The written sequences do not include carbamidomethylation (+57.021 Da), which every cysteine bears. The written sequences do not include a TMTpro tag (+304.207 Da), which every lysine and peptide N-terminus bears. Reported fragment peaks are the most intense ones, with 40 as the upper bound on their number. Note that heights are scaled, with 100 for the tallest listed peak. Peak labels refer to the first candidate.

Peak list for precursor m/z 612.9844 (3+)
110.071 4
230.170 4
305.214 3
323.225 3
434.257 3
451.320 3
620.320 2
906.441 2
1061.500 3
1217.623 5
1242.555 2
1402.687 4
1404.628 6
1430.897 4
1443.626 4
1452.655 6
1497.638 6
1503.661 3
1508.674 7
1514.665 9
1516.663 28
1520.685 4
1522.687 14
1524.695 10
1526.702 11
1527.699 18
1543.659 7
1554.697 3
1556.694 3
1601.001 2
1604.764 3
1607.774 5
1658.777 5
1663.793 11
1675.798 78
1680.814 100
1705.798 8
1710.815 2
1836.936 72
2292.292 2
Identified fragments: no ion series assigned
Interpretation: unassigned

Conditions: The sample derives from Rattus norvegicus. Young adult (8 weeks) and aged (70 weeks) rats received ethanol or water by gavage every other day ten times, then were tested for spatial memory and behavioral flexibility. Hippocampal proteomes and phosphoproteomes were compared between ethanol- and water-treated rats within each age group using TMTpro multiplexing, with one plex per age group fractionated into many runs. Conditions of this sample: material: hippocampus; time: young adult (8 weeks old at start); tmt mix: ethanol gavage and water gavage rats; fraction: 17. Digest: trypsin. The experiment used Q Exactive HF as its mass spectrometer.